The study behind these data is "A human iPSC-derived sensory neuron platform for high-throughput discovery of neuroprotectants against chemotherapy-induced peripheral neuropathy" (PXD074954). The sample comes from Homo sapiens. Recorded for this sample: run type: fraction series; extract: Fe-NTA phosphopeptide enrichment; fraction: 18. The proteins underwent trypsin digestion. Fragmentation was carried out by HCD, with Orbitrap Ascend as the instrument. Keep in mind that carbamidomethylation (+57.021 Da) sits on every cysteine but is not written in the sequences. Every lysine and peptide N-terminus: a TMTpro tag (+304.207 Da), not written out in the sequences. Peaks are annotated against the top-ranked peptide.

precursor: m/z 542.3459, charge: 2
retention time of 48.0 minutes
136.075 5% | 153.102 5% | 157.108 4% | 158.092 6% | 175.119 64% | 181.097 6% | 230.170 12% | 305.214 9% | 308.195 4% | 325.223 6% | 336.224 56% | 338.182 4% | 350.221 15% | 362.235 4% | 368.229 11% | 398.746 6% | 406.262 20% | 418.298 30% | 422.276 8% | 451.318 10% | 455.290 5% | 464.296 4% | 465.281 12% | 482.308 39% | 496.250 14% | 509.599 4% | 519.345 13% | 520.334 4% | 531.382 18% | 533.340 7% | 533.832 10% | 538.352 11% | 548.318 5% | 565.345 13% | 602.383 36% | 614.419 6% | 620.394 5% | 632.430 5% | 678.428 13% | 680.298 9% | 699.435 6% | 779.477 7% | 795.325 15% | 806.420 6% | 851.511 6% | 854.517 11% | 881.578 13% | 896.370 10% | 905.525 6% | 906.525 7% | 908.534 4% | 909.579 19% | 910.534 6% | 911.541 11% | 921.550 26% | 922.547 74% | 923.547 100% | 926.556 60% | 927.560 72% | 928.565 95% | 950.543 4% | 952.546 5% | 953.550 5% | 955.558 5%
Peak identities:
- y1, 175.119
- y4, 482.308
- y5, 565.345
- y6, 678.428
- b1, 406.262
- b2, 519.345
- b3, 602.383
- b4, 699.435
- b6, 909.579
- y1-H2O, 157.108
- y1-NH3, 158.092
- y3-NH3, 368.229
- y4-H2O, 464.296
- y4-NH3, 465.281
- y5-NH3, 548.318
- a6, 881.578
- precursor-H2O++, 533.340
- precursor-NH3++, 533.832
- int PPL, 308.195
- cleaved tag, 305.214
Peptide candidates:
* TLT[Dehydrated]PPLR, 0.90
Modified residues: dehydration on T3 | Intensity explained: 28% | Protein: Zinc finger CCCH domain-containing protein 13 (ZC3H13, Q5T200) | Residues: 362-368 | Taxon: Homo sapiens | Precursor neutral mass: 1082.677 Da